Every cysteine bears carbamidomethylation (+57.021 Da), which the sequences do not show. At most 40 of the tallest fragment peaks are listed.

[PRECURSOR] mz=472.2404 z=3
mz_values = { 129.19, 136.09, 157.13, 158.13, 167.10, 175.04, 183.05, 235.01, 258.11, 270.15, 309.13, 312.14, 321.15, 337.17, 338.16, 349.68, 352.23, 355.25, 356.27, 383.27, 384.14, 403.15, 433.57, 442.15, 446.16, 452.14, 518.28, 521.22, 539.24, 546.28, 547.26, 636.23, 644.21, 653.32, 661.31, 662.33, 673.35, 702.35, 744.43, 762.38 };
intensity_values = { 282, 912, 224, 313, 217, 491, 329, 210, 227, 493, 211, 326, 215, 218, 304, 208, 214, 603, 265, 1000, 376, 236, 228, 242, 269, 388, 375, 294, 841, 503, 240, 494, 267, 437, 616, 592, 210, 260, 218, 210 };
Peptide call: RLIYDTNSNYR, probability 99%
Modifications: none | Chemical formula: C61H95N19O20 | Precursor mass error: -0.5 ppm | Explained intensity: 53% | From protein: Phycobilisome linker polypeptide (Tery_2486, Q111Y0) | Order taken from the database: R1-L2
Peak labels: 136.09 = imm(Y) | 157.13 = y1-H2O | 175.04 = y1 | 270.15 = b2 | 321.15 = y2-NH3 | 338.16 = y2 | 355.25 = a3 | 383.27 = b3 | 452.14 = y3 | 521.22 = y4-H2O | 539.24 = y4 | 546.28 = b4 | 547.26 = b4 13C | 653.32 = y5 | 661.31 = b5 | 762.38 = b6

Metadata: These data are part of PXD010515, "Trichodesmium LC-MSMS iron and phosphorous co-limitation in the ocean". Sample from Trichodesmium erythraeum IMS101. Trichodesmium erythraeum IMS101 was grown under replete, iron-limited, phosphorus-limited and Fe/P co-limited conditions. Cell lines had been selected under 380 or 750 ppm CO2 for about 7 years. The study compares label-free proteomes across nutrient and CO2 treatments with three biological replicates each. Recorded for this sample: strain: IMS101. Peptides were produced with trypsin as the protease. The mass spectrometer used for acquisition was Orbitrap Fusion. Expect fragment mass errors of up to 0.5 m/z.